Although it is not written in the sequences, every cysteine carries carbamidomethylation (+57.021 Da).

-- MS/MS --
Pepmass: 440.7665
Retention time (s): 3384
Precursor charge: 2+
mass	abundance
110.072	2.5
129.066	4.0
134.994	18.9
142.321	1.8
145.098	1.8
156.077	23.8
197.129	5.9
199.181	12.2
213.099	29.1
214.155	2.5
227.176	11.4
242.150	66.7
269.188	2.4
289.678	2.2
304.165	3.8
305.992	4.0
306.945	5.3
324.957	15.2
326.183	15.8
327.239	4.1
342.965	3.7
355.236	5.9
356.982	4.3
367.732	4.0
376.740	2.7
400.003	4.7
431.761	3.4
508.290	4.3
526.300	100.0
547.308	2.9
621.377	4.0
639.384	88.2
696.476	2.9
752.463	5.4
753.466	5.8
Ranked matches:
- GAILSLLGH [99%]
Modifications: none
Labelled peaks:
y1 +H	156.077
y2 +G	213.099
y3 +L	326.183
y5 +SL	526.300
y6 +L	639.384
y7 +I	752.463
y7++	376.740
b2 +GA	129.066
b3 +I	242.150
b4 +L	355.236
y5-H2O	508.290
y6-H2O	621.377
y7-H2O++	367.732
a3	214.155
a4	327.239
precursor-H2O++	431.761
internal-IL-CO	199.181
internal-IL	227.176
immonium H	110.072

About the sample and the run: The sample was sourced from Homo sapiens. Tandem mass spectra were obtained by HCD.